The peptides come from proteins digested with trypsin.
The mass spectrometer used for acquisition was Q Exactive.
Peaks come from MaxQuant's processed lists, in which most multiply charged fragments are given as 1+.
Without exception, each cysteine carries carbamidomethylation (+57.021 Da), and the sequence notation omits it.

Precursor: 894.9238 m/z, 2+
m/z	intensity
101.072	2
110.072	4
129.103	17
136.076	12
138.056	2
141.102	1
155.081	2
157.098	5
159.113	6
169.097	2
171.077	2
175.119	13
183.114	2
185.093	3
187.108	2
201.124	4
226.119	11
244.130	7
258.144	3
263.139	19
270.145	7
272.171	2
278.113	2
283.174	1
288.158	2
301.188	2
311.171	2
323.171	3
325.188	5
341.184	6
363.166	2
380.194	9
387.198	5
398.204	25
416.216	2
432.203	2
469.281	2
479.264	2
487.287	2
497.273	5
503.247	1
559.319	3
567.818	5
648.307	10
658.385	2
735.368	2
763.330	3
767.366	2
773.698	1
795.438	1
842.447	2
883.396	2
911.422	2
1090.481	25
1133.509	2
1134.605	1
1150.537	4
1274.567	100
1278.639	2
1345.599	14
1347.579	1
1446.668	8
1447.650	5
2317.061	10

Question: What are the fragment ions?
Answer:
ion	m/z
a2	129.103
internal-AP-CO	141.102
b2	157.098
internal-VS-CO	159.113
internal-AP	169.097
y1	175.119
internal-VT-H2O	183.114
internal-PS	185.093
internal-VS	187.108
internal-VT	201.124
b3-H2O	226.119
b3	244.130
internal-TAP	270.145
internal-SVT	288.158
b4-H2O	325.188
y3	387.198
b6-H2O	497.273
y5	648.307
y6	763.330
y9	1090.481
y11	1274.567
y12	1345.599
y13	1446.668

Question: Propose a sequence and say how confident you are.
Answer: GVSVTAPSPTEDNFPDR, probability 99%

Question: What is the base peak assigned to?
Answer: The peak at m/z 1274.567 is the ion y11, which here means the last 11 residues (PSPTEDNFPDR), charge 1+.

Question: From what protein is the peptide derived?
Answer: Uncharacterized protein (Tb11.02.1240, Q386D6), residues 109 to 125.